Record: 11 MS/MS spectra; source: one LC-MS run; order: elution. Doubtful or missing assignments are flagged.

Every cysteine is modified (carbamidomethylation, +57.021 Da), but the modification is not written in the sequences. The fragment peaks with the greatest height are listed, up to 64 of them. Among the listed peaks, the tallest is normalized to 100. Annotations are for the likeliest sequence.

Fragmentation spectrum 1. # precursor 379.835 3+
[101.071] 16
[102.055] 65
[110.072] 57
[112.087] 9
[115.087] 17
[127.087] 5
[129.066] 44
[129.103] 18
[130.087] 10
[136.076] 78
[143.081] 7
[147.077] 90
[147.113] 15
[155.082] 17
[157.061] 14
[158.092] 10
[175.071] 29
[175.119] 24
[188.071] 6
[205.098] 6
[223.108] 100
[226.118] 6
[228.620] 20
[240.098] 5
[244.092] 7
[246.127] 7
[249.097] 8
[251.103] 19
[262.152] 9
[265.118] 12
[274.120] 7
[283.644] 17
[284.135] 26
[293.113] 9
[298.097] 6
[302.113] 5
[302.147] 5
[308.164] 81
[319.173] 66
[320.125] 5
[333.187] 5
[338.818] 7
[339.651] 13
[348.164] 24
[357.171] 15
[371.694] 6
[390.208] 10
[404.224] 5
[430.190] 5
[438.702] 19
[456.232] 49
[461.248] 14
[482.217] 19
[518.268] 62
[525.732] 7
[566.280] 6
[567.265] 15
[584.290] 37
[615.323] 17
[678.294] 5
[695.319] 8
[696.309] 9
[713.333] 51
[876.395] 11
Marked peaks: 175.119 y1; 262.152 y2; 319.173 y3; 456.232 y4; 228.620 y4^2+; 584.290 y5; 713.333 y6; 357.171 y6^2+; 876.395 y7; 438.702 y7^2+; 482.217 y8^2+; 525.732 y9^2+; 175.071 b2; 158.092 y1-NH3; 302.147 y3-NH3; 566.280 y5-H2O; 567.265 y5-NH3; 283.644 y5-H2O^2+; 284.135 y5-NH3^2+; 695.319 y6-H2O; 696.309 y6-NH3; 348.164 y6-H2O^2+; 430.190 y7-NH3^2+; 157.061 b2-H2O; 244.092 b3-H2O; 147.077 a2; 223.108 internal SY-CO; 251.103 internal SY; 265.118 internal YE-CO; 293.113 internal YE; 101.071 immonium Q; 102.055 immonium E; 110.072 immonium H; 112.087 immonium R-NH3; 136.076 immonium Y
Peptide call: SSSYEQHGSR
ID confidence: high, 99%
Monoisotopic mass: 1136.4847 Da
Protein match: Hornerin (HRNR, Q86YZ3)
Neutral mass: 1136.483 Da
Peptide ends: one end was not made by the enzyme

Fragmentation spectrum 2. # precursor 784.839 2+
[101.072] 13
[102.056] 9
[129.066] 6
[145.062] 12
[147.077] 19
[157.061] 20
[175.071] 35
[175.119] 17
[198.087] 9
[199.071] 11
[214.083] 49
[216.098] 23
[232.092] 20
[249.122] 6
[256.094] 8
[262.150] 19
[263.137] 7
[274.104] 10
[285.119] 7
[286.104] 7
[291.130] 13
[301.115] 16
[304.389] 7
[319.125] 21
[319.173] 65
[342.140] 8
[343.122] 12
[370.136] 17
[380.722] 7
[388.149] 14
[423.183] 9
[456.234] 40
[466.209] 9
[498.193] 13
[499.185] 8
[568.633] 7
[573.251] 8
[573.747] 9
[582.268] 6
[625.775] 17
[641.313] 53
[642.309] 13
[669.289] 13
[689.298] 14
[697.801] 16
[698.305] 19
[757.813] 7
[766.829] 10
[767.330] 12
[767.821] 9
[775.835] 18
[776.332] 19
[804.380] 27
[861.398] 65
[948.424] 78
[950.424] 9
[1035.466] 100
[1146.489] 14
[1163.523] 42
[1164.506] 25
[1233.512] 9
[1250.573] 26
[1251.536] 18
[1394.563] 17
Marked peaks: 175.119 y1; 262.150 y2; 319.173 y3; 456.234 y4; 641.313 y6; 804.380 y7; 861.398 y8; 948.424 y9; 1035.466 y10; 1163.523 y11; 582.268 y11^2+; 1250.573 y12; 625.775 y12^2+; 669.289 y13^2+; 697.801 y14^2+; 175.071 b2; 232.092 b3; 319.125 b4; 1394.563 b15; 466.209 y9-NH3^2+; 1146.489 y11-NH3; 573.251 y11-H2O^2+; 573.747 y11-NH3^2+; 1233.512 y12-NH3; 689.298 y14-NH3^2+; 157.061 b2-H2O; 214.083 b3-H2O; 301.115 b4-H2O; 388.149 b5-H2O; 147.077 a2; 291.130 a4; 775.835 precursor-H2O^2+; 776.332 precursor-NH3^2+; 145.062 internal SG; 198.087 internal SQ-H2O; 216.098 internal SQ; 101.072 immonium Q; 698.305 y14^2+ iso1
Peptide call: SSGSSQSSGYGQHGSR
ID confidence: high, 99%
Monoisotopic mass: 1567.6611 Da
Protein match: Filaggrin-2 (FLG2, Q5D862)
Neutral mass: 1567.663 Da
Peptide ends: one end was not made by the enzyme

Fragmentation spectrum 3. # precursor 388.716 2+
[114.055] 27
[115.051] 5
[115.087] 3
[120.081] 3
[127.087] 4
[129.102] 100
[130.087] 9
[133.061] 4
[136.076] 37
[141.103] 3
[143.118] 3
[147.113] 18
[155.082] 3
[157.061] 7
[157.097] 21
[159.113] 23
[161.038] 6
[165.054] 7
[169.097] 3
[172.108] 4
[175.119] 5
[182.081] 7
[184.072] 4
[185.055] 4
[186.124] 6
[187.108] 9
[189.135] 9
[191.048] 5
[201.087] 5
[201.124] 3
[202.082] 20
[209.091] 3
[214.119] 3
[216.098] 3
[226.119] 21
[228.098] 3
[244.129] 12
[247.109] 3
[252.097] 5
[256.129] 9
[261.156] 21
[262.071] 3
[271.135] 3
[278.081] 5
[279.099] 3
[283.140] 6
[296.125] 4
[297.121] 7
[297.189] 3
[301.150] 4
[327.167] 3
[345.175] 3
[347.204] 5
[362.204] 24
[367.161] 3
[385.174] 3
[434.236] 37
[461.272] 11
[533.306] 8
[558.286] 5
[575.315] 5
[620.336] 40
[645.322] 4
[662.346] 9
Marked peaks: 189.135 y1; 347.204 y3; 434.236 y4; 533.306 y5; 620.336 y6; 157.097 b2; 244.129 b3; 172.108 y1-NH3; 226.119 b3-H2O; 129.102 a2; 345.175 internal VSSA
Peptide call: GVSVSSAR(+14.02)
ID confidence: fairly high, 90%
Monoisotopic mass: 775.4188 Da
Protein match: Keratin, type I cytoskeletal 19 (KRT19, P08727)
Residues: 44-51
Neutral mass: 775.417 Da

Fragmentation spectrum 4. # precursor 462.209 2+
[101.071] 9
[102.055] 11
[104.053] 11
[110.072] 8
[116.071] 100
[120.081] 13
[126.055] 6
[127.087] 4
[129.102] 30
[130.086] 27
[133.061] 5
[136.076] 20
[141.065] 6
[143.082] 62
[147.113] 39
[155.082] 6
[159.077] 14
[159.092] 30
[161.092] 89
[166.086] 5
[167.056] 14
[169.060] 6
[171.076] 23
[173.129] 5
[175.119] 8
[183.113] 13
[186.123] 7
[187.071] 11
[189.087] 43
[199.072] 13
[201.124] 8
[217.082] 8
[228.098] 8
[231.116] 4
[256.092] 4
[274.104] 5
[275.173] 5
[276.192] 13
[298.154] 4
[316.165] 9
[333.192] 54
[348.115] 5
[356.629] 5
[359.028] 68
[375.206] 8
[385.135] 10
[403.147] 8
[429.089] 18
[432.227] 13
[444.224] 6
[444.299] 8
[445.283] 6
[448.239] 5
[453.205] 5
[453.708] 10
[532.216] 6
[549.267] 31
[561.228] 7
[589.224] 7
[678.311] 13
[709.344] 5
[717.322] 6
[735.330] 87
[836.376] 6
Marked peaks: 147.113 y1; 333.192 y2; 549.267 y4; 678.311 y5; 735.330 y6; 836.376 y7; 189.087 b2; 129.102 y1-H2O; 130.086 y1-NH3; 316.165 y2-NH3; 444.224 y3-H2O; 717.322 y6-H2O; 171.076 b2-H2O; 228.098 b3-H2O; 161.092 a2; 453.205 precursor-H2O^2+; 141.065 internal TG-H2O; 159.077 internal TG; 169.060 internal GE-H2O; 187.071 internal GE; 199.072 internal ES-H2O; 217.082 internal ES; 256.092 internal GES-H2O; 274.104 internal GES; 403.147 internal GESE; 102.055 immonium E; 159.092 immonium W
Peptide call: STGESEWK
ID confidence: high, 99%
Monoisotopic mass: 922.4032 Da
Protein match: Complement component 1 Q subcomponent-binding protein, mitochondrial (C1QBP, Q07021)
Residues: 213-220
Neutral mass: 922.403 Da
Peptide ends: one end was not made by the enzyme

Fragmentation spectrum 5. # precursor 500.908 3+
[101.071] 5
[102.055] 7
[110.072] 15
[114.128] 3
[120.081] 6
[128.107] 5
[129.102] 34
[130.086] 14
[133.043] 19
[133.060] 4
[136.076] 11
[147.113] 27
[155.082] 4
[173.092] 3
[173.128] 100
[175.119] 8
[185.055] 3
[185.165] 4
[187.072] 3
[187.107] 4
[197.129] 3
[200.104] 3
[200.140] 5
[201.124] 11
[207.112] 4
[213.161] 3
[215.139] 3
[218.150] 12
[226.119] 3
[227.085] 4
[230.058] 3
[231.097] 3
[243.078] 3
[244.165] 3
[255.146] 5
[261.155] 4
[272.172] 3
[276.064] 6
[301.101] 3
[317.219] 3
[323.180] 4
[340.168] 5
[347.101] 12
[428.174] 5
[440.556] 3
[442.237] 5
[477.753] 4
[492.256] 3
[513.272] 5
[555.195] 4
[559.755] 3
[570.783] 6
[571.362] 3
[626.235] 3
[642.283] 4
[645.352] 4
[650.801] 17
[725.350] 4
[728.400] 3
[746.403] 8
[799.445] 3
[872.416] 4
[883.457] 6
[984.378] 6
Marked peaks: 147.113 y1; 218.150 y2; 317.219 y3; 746.403 y7; 883.457 y8; 442.237 y8^2+; 477.753 y9^2+; 513.272 y10^2+; 570.783 y11^2+; 650.801 y12^2+; 201.124 b2; 642.283 b12^2+; 129.102 y1-H2O; 130.086 y1-NH3; 200.140 y2-H2O; 728.400 y7-H2O; 173.128 a2; 187.072 internal DA; 200.104 internal AQ; 231.097 internal TE; 276.064 internal CD; 347.101 internal CDA; 101.071 immonium Q; 102.055 immonium E; 110.072 immonium H; 133.043 immonium C(cam)
Peptide call: SLCDAAHAQTEVAK
ID confidence: high, 99%
Monoisotopic mass: 1499.7038 Da
Protein match: Mitochondrial import receptor subunit TOM70 (TOMM70, O94826)
Residues: 586-599
Neutral mass: 1499.702 Da
Peptide ends: one end was not made by the enzyme

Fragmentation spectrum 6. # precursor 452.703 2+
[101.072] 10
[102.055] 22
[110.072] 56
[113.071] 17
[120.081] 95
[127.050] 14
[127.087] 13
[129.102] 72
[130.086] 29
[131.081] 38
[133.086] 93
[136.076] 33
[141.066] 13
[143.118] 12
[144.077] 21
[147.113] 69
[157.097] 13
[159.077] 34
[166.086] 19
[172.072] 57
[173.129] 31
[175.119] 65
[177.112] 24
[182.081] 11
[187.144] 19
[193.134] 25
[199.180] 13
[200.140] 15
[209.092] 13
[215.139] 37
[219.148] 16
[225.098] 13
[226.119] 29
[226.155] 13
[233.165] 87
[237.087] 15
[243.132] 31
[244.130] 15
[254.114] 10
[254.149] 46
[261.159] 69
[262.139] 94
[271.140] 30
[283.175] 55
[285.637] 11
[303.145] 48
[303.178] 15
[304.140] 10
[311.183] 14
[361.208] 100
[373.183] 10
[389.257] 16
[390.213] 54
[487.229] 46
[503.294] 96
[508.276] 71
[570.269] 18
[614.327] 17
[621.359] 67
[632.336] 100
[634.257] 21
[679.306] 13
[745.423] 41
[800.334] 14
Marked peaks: 166.086 y1; 303.145 y2; 487.229 y4; 172.072 b2; 271.140 b3; 570.269 y5-CH4SO; 254.114 b3-NH3; 144.077 a2; 110.072 immonium H; 120.081 immonium F
Peptide call: NGVM(+15.99)PSHF
ID confidence: medium, 75%
Competing matches: another sequence or form (very low, 25%)
Neutral mass: 903.391 Da

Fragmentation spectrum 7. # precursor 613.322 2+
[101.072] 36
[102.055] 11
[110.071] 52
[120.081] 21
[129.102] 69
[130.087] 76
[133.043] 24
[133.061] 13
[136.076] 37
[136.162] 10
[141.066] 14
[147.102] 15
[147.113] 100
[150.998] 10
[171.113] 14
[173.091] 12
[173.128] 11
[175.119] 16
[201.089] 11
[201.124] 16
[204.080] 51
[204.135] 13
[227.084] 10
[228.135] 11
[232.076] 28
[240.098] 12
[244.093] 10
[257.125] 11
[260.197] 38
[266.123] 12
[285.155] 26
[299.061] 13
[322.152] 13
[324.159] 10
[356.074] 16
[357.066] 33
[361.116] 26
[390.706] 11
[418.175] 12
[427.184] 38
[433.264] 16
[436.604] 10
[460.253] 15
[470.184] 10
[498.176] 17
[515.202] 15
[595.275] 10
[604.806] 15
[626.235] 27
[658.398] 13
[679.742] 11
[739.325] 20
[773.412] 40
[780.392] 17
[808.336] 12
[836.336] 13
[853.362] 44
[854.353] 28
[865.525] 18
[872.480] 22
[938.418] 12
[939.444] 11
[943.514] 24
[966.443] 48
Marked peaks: 147.113 y1; 260.197 y2; 865.525 y7; 433.264 y7^2+; 232.076 b2; 361.116 b3; 498.176 b4; 626.235 b5; 739.325 b6; 853.362 b7; 427.184 b7^2+; 966.443 b8; 129.102 y1-H2O; 130.087 y1-NH3; 836.336 b7-NH3; 418.175 b7-H2O^2+; 133.043 a1; 204.080 a2; 470.184 a4; 604.806 precursor-NH3^2+; 173.091 internal AE-CO; 201.089 internal AE; 228.135 internal IN; 266.123 internal HQ; 101.072 immonium Q; 102.055 immonium E; 110.071 immonium H
Peptide call: CAEHQINLIK
ID confidence: high, 99%
Monoisotopic mass: 1224.6285 Da
Protein match: Small ribosomal subunit protein eS12 (RPS12, P25398)
Residues: 69-78
Neutral mass: 1224.629 Da
Peptide ends: one end was not made by the enzyme

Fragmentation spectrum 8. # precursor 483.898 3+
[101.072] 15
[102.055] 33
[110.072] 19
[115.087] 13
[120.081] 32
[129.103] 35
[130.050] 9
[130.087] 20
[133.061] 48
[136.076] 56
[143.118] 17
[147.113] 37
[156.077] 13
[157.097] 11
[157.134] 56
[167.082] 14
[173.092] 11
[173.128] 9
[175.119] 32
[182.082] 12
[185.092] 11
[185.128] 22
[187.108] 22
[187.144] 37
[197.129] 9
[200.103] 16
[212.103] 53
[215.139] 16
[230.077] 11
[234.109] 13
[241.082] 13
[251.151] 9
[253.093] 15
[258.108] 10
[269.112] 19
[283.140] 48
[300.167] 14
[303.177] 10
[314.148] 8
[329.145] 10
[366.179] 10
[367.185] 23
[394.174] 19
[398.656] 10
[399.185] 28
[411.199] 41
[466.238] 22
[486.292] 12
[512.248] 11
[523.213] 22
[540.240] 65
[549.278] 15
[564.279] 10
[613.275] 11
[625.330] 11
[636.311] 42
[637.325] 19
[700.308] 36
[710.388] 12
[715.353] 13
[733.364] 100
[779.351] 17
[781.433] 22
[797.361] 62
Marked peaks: 175.119 y1; 303.177 y2; 466.238 y3; 613.275 y4; 700.308 y5; 797.361 y6; 399.185 y6^2+; 212.103 b2; 283.140 b3; 411.199 b4; 540.240 b5; 549.278 y4-CH4SO; 636.311 y5-CH4SO; 733.364 y6-CH4SO; 779.351 y6-H2O; 367.185 y6-CH4SO^2+; 394.174 b4-NH3; 523.213 b5-NH3; 512.248 a5; 157.097 internal PS-CO; 167.082 internal PS-H2O; 185.092 internal PS; 200.103 internal AQ; 258.108 internal QE; 314.148 internal NAQ; 329.145 internal AQE; 101.072 immonium Q; 102.055 immonium E; 136.076 immonium Y
Peptide call: PNAQELPSM(+15.99)YQR
ID confidence: high, 99%
Monoisotopic mass: 1448.6718 Da
Protein match: Prohibitin-2 (PHB2, Q99623)
Residues: 112-123
Neutral mass: 1448.672 Da

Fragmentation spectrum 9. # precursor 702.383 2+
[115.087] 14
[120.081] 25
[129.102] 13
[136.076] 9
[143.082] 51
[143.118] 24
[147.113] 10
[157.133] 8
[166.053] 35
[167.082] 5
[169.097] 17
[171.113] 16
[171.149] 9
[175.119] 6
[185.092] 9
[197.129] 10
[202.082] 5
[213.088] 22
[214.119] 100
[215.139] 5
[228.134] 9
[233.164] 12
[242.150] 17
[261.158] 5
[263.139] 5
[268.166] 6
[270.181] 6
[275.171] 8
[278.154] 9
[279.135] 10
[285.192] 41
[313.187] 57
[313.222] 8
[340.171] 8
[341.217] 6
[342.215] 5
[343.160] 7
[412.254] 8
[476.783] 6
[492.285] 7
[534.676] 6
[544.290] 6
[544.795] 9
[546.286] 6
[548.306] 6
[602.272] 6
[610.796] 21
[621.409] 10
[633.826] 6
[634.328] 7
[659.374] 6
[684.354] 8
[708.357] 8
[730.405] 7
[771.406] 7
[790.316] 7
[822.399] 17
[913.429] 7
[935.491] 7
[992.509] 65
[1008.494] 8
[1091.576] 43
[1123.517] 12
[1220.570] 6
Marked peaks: 147.113 y1; 278.154 y2; 492.285 y4; 708.357 y6; 822.399 y7; 935.491 y8; 992.509 y9; 1091.576 y10; 546.286 y10^2+; 143.082 b2; 214.119 b3; 313.187 b4; 412.254 b5; 129.102 y1-H2O; 115.087 a2; 285.192 a4; 143.118 internal AV-CO; 171.113 internal AV; 197.129 internal TI-H2O; 202.082 internal NS; 215.139 internal TI; 228.134 internal IN; 242.150 internal AAV; 270.181 internal AVV; 341.217 internal AAVV
Peptide call: AAAVVGINSETIMK
ID confidence: high, 99%
Monoisotopic mass: 1402.7490 Da
Protein match: Bifunctional methylenetetrahydrofolate dehydrogenase/cyclohydrolase, mitochondrial (MTHFD2, P13995)
Residues: 91-104
Neutral mass: 1402.751 Da

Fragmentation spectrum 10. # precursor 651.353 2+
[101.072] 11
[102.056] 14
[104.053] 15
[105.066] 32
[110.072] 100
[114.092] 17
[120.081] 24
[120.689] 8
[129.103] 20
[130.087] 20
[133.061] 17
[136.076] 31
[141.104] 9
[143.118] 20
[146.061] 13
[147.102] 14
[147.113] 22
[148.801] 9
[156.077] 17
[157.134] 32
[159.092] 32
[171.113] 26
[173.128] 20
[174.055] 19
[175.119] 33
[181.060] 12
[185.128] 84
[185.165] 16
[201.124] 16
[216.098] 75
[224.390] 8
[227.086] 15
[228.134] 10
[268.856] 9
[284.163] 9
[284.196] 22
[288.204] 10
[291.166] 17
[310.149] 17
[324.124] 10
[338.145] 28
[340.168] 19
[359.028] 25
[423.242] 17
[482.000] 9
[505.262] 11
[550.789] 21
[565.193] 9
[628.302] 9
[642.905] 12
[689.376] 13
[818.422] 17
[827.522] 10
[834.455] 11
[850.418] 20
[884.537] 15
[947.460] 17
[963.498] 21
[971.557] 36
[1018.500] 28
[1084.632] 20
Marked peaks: 147.113 y1; 291.166 y3; 505.262 y5; 689.376 y7; 818.422 y8; 947.460 y9; 1018.500 y10; 185.128 b2; 284.196 b3; 129.103 y1-H2O; 130.087 y1-NH3; 157.134 a2; 102.056 immonium E
Peptide call: LAVAEELADVSGK
ID confidence: high, 99%
Monoisotopic mass: 1300.6874 Da
Protein match: Retinol dehydrogenase 13 (RDH13, Q8NBN7)
Residues: 274-286
Neutral mass: 1300.691 Da
Peptide ends: one end was not made by the enzyme

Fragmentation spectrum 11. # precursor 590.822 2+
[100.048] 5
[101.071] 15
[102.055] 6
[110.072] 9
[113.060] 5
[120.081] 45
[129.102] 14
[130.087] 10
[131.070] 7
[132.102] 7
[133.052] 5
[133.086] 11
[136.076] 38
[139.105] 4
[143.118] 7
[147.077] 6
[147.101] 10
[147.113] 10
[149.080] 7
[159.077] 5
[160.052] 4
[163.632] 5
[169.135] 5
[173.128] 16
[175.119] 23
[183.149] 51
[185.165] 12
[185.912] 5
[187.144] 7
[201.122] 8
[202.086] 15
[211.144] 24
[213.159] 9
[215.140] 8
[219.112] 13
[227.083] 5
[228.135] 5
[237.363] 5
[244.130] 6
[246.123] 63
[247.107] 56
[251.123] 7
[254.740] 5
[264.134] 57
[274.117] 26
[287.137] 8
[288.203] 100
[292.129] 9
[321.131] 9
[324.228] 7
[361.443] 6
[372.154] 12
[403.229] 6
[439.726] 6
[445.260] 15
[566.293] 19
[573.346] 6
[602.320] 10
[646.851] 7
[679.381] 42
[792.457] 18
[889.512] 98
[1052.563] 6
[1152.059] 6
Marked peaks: 175.119 y1; 288.203 y2; 403.229 y3; 566.293 y4; 679.381 y5; 792.457 y6; 889.512 y7; 445.260 y7^2+; 292.129 b2; 274.117 b2-H2O; 372.154 b3-NH3; 101.071 a1; 264.134 a2; 183.149 internal PI-CO; 211.144 internal PI; 324.228 internal PII; 602.320 internal PIIYD; 136.076 immonium Y
Peptide call: QYPIIYDIR
ID confidence: high, 99%
Monoisotopic mass: 1179.6288 Da
Protein match: Prohibitin-2 (PHB2, Q99623)
Residues: 76-84
Neutral mass: 1179.629 Da
Peptide ends: one end was not made by the enzyme

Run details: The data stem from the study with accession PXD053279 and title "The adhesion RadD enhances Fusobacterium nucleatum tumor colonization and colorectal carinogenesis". Biological source: Homo sapiens. The study asks which human colorectal cancer cell surface receptor binds the Fusobacterium nucleatum adhesin RadD. Biotinylated membrane proteins from wild type or radD-deleted F. nucleatum were immobilised on streptavidin resin as bait and incubated with HCT116 cell membrane proteins. The bound proteins were then identified by mass spectrometry. Surface biotinylated F. nucleatum membrane proteins were bound to streptavidin agarose and incubated with HCT116 membrane proteins. Eluates were reduced, alkylated and trypsin digested, then analysed on a Q Exactive HF. Protease used: trypsin. Precursors were fragmented using HCD; instrument: Q Exactive HF.